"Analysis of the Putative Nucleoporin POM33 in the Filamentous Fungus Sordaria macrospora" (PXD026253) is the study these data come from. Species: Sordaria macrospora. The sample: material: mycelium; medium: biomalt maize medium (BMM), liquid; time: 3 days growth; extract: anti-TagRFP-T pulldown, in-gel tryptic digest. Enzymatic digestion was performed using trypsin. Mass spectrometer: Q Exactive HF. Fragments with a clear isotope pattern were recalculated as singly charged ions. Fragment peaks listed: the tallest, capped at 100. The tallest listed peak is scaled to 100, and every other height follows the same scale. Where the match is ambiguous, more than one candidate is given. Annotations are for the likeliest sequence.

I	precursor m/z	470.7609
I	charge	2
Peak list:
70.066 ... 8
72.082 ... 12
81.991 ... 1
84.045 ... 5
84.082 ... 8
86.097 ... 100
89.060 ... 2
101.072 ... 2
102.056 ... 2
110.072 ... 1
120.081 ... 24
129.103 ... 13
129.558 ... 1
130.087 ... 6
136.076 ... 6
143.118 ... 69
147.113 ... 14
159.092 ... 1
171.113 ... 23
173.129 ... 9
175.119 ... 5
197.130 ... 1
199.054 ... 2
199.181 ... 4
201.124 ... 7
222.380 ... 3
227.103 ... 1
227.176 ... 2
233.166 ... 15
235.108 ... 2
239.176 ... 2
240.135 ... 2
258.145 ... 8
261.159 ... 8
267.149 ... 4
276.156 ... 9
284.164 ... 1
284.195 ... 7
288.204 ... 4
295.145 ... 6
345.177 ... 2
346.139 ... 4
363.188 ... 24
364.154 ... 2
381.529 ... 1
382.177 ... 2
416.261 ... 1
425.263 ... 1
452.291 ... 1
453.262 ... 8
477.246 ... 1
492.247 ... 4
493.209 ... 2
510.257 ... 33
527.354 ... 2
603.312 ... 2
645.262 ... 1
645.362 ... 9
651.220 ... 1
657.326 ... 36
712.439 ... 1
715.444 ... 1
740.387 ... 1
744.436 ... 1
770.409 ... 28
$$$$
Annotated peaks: 86.097 [imm. L/I], 143.118 [a2], 657.326 [y5], 510.257 [y4], 770.409 [y6], 120.081 [imm. F], 363.188 [y3], 171.113 [b2], 233.166 [internal-LF-CO], 147.113 [y1], 129.103 [y1-H2O], 276.156 [y2], 261.159 [internal-LF], 84.082 [imm. K-NH3], 258.145 [y2-H2O], 284.195 [b3], 295.145 [internal-FF], 130.087 [y1-NH3], 84.045 [imm. E-H2O], 199.181 [internal-LL-CO], 267.149 [internal-FF-CO], 492.247 [y4-H2O], 346.139 [internal-FSE-H2O], 345.177 [y3-H2O], 102.056 [imm. E], 382.177 [internal-FFS], 364.154 [internal-FSE], 227.176 [internal-LL], 235.108 [internal-FS]
Putative IDs: {"GLLFFSEK": 0.99}
Elemental formula: C46H69N9O12
Theoretical neutral mass: 939.5066 Da
Mass error: +0.7 ppm
Explained intensity: 81%
Source protein: PH domain-containing protein (SMACR_00211, A0A8S9A1B3)
Position in protein: 141-148
Taxon: Sordaria macrospora
Neutral mass: 939.507 Da
Stretches of unproven order: G1-L2